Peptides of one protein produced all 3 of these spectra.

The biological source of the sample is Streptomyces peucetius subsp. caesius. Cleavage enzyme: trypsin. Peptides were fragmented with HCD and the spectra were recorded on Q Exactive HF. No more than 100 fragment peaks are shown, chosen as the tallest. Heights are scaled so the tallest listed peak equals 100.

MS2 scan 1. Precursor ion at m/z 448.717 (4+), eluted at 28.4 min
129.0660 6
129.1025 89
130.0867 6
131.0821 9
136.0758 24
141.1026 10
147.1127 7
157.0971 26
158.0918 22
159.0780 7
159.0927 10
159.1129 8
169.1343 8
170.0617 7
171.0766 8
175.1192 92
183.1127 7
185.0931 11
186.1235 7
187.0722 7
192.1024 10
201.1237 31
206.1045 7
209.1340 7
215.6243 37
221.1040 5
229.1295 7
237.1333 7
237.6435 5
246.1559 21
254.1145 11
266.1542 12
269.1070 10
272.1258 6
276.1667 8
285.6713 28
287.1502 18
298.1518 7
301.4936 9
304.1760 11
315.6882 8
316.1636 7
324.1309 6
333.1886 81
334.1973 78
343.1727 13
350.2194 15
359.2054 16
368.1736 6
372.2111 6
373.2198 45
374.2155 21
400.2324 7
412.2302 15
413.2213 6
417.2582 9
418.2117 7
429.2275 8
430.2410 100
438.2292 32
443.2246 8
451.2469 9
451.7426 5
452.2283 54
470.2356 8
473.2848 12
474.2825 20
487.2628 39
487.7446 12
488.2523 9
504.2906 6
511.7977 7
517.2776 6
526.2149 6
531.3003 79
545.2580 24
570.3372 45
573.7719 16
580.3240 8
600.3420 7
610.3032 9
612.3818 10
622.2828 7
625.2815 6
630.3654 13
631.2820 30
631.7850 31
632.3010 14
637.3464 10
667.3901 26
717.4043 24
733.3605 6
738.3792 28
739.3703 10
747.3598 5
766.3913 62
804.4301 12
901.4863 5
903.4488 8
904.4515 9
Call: FRIYGEHADGDTPSAR (firm)
Fragment ions: y1 175.1192, y2 246.1559, y3 333.1886, y4 430.2410, y4++ 215.6243, b2 304.1760, b3 417.2582, b3++ 209.1340, b4 580.3240, b5 637.3464, b6 766.3913, b7 903.4488, b7++ 452.2283, b8++ 487.7446, b9++ 545.2580, b10++ 573.7719, b11++ 631.2820, y1-NH3 158.0918, y2-NH3 229.1295, y3-NH3 316.1636, y4-H2O 412.2302, b2-NH3 287.1502, b3-NH3 400.2324, b7-H2O++ 443.2246, b11-H2O++ 622.2828, int GEH 324.1309, imm Y 136.0758, b11++ 13C 631.7850, b7 13C 904.4515
Apparently also in the isolation window: GVIVHMEQPSSVGGGGKR (4+, m/z 449.49): b2 157.0971, y6 531.3003, y7 630.3654, y8 717.4043, y9 804.4301, y10 901.4863

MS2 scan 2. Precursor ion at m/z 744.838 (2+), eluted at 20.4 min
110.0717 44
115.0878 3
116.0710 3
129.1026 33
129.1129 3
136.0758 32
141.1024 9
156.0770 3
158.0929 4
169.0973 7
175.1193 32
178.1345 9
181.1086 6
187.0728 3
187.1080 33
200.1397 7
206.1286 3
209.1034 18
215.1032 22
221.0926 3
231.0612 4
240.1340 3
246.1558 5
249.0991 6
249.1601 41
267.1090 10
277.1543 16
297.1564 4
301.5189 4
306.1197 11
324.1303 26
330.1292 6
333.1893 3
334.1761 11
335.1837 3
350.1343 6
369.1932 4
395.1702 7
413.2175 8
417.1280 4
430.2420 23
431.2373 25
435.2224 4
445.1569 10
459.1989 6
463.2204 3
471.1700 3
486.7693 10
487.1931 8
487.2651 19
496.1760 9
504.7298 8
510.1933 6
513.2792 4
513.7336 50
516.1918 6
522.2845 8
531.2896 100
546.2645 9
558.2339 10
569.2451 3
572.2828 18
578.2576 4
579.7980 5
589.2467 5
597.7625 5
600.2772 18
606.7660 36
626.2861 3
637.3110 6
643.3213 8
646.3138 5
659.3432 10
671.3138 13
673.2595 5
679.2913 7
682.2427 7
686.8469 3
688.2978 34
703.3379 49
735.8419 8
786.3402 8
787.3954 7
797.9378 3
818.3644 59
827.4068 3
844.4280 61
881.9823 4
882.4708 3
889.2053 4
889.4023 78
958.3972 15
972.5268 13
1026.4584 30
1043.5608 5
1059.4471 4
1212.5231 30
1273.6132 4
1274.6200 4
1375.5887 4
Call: IYGEHADGDTPSAR (good)
Fragment ions: y1 175.1193, y2 246.1558, y3 333.1893, y4 430.2420, y5 531.2896, y6 646.3138, y7 703.3379, y8 818.3644, y9 889.4023, y10 1026.4584, y10++ 513.7336, y11++ 578.2576, y12 1212.5231, y12++ 606.7660, y13 1375.5887, y13++ 688.2978, b2 277.1543, b3 334.1761, b4 463.2204, b5 600.2772, b6 671.3138, b7 786.3402, b9 958.3972, b10 1059.4471, y1-NH3 158.0929, y4-NH3 413.2175, y5-H2O 513.2792, y10-H2O++ 504.7298, y11-H2O++ 569.2451, y12-H2O++ 597.7625, y13-H2O++ 679.2913, a2 249.1601, a4 435.2224, a5 572.2828, a6 643.3213, precursor-H2O++ 735.8419, int HA-CO 181.1086, int GE 187.0728, int HA 209.1034, int YG 221.0926, int EH-H2O 249.0991, int EH 267.1090, int GEH-H2O 306.1197, int GEH 324.1303, int YGE 350.1343, int GEHA 395.1702, int YGEH 487.1931, imm H 110.0717, imm R 129.1129, imm Y 136.0758

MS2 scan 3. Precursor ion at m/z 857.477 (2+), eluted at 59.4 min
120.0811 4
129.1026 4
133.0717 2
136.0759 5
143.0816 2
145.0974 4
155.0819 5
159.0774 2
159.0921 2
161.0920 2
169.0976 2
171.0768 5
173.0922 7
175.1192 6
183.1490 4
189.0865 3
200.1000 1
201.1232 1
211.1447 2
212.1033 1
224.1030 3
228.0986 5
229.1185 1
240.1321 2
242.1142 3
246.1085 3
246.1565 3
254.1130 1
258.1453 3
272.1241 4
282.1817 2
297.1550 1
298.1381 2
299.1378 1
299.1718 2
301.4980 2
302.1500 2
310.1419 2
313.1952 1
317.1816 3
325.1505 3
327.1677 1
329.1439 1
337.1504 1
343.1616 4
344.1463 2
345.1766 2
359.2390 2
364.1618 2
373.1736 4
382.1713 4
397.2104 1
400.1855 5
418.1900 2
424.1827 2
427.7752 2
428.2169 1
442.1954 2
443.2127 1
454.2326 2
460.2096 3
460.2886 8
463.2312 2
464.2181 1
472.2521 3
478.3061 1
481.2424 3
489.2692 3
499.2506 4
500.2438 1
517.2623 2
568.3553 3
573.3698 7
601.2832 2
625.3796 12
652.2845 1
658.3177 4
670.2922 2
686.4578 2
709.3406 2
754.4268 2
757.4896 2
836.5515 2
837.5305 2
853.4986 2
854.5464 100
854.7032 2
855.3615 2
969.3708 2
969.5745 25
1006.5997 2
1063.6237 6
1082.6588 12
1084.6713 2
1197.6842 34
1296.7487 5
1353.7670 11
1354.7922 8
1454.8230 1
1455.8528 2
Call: ATSTGVDLDPALLTIAR (firm)
Fragment ions: y1 175.1192, y2 246.1565, y3 359.2390, y4 460.2886, y5 573.3698, y6 686.4578, y7 757.4896, y8 854.5464, y8++ 427.7752, y9 969.5745, y10 1082.6588, y11 1197.6842, y12 1296.7487, y13 1353.7670, y14 1454.8230, b2 173.0922, b5 418.1900, b6 517.2623, b2-H2O 155.0819, b3-H2O 242.1142, b4-H2O 343.1616, b5-H2O 400.1855, b6-H2O 499.2506, a2 145.0974, a6 489.2692, int TG 159.0774, int TS-CO 161.0920, int PA 169.0976, int TS-H2O 171.0768, int TS 189.0865, int DL-CO 201.1232, int STG-H2O 228.0986, int DL 229.1185, int TGV-H2O 240.1321, int STG 246.1085, int TGV 258.1453, int GVD 272.1241, int PAL 282.1817, int DLD 344.1463, int STGV 345.1766, int TGVD 373.1736, int LDPA 397.2104, int VDLD 443.2127

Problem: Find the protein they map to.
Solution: Class I SAM-dependent methyltransferase (OGH68_24605, A0ABY6II33).

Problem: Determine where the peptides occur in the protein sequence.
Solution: ATSTGVDLDPALLTIAR (46-62), FRIYGEHADGDTPSAR (184-199), IYGEHADGDTPSAR (186-199).

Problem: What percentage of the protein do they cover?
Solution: They cover 14% of the protein, 33 of its 229 residues.